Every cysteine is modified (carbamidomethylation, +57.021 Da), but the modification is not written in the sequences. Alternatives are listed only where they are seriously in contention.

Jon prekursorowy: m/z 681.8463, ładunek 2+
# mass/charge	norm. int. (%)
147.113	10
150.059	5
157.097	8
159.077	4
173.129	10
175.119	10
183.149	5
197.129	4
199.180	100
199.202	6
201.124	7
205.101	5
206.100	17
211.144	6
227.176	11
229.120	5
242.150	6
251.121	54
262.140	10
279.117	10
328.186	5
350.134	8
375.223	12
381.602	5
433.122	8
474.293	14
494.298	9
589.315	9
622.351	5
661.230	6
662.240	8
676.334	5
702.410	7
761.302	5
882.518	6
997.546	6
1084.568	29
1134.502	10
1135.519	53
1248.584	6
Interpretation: MFSDFLQSFLK
Confidence: confident, 99%
Other possibilities: none
Modified residues: none
Elemental formula: C65H95N13O17S
Theoretical neutral mass: 1361.6690 Da
Mass error: +6.7 ppm
Intensity explained: 27%
Cleavages seen: 6 of 10
Protein's organism: Homo sapiens
Observed mass: 1361.678 Da
Termini: one end was not made by the enzyme
Residues whose order the peaks leave open: M1-F2, F5-L6, S8-L10
Assignments:
m/z 251.12: a2
m/z 1084.57: y9
m/z 147.11: y1
m/z 279.12: b2
m/z 494.30: y4
m/z 350.13: int. FSD
m/z 882.52: y7
m/z 997.55: y8
m/z 622.35: y5

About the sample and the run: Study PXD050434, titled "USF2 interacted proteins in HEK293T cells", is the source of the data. The sample material stems from Homo sapiens. The sample: strain: HEK293T; material: cells; genotype: overexpression of GFP-USF2; treatment: GFP-Trap pull-down (bait GFP-USF2); extract: GFP-Trap eluate. Peptides were produced with trypsin as the protease. Note that the data were acquired on Orbitrap Exploris 240 with HCD fragmentation.